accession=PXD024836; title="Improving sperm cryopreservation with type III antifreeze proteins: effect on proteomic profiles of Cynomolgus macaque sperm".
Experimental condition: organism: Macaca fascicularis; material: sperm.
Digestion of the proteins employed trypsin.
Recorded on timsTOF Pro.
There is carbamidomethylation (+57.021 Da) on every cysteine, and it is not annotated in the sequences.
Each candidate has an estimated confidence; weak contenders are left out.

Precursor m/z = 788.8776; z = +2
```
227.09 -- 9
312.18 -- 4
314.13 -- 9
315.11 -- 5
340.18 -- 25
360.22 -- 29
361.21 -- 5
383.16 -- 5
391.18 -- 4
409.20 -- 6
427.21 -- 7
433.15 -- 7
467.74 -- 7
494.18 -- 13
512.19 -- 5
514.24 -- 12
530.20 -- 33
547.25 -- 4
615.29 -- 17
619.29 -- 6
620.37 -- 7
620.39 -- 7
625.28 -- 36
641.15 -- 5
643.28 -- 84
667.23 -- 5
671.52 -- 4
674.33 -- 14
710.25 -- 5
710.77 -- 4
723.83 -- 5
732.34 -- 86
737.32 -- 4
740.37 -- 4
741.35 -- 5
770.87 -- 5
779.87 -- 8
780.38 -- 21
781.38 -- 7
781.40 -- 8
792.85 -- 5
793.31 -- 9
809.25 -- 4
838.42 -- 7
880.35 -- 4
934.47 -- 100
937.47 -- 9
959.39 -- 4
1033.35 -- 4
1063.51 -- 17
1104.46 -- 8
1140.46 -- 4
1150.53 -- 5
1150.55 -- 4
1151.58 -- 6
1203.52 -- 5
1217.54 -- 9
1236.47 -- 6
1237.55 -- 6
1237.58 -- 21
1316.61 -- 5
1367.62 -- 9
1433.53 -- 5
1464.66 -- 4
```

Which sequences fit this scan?
#1 LPESSEPGCFLVGGK - 99%

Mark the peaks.
a3 = 312.18 | b3 = 340.18 | y4 = 360.22 | b4-H2O = 409.20 | b4 = 427.21 | internal ESSE = 433.15 | y9²⁺ = 467.74 | b5 = 514.24 | internal PESSE = 530.20 | a6 = 615.29 | y12²⁺ = 619.29 | y6 = 620.37 | b6-H2O = 625.28 | b6 = 643.28 | internal PGCFLV = 674.33 | y14-NH3²⁺ = 723.83 | y14²⁺ = 732.34 | prec-H2O²⁺ = 779.87 | y9 = 934.47 | y10 = 1063.51 | b10 = 1104.46 | y11 = 1150.55 | b11 = 1217.54 | y12 = 1237.58 | b12 = 1316.61

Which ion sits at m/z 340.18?
What appears at m/z 340.18 is b3, namely the first 3 residues (LPE), charge 1+.

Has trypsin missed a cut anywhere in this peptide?
Zero missed sites.

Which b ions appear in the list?
b3, b4, b5, b6, b10, b11 and b12.